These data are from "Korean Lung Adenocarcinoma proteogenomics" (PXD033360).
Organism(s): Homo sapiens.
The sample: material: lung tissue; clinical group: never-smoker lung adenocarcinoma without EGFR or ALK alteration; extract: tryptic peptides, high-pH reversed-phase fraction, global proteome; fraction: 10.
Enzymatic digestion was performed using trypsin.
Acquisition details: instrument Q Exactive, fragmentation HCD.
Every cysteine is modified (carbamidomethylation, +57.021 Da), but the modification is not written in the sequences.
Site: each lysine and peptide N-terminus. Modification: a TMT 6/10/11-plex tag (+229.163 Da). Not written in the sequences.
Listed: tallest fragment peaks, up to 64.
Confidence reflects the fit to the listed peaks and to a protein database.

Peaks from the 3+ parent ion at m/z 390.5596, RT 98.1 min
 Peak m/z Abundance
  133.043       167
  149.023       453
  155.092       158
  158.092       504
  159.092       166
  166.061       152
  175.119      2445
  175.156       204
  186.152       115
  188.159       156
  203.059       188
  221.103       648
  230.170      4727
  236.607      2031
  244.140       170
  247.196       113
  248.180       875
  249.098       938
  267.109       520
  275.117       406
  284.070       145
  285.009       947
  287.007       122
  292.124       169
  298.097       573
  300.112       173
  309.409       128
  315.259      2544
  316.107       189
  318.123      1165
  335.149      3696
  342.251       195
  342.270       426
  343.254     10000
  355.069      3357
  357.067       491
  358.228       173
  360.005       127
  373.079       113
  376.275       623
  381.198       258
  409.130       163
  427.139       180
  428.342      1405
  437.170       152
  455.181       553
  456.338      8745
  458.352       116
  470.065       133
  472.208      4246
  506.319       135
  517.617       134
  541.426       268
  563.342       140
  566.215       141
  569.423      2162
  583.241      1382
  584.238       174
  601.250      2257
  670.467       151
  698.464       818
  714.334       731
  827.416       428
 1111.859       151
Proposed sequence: LLLEHCR
Reliability: 0.50
Next best: ILLEHCR 0.50
These differ only by I and L, which have the same mass.
Interpreted peaks (first sequence):
m/z 133.043: immonium C(cam)
m/z 158.092: y1-17
m/z 175.119: y1
m/z 230.170: whole tag
m/z 236.607: y3^2+
m/z 249.098: internal-EH-18
m/z 267.109: internal-EH
m/z 292.124: y4-18^2+
m/z 298.097: internal-HC
m/z 315.259: a1
m/z 318.123: y2-17
m/z 335.149: y2
m/z 343.254: b1
m/z 409.130: internal-EHC-18
m/z 427.139: internal-EHC
m/z 428.342: a2
m/z 455.181: y3-17
m/z 456.338: b2
m/z 472.208: y3
m/z 541.426: a3
m/z 569.423: b3
m/z 583.241: y4-18
m/z 601.250: y4
m/z 670.467: a4
m/z 698.464: b4
m/z 714.334: y5
m/z 827.416: y6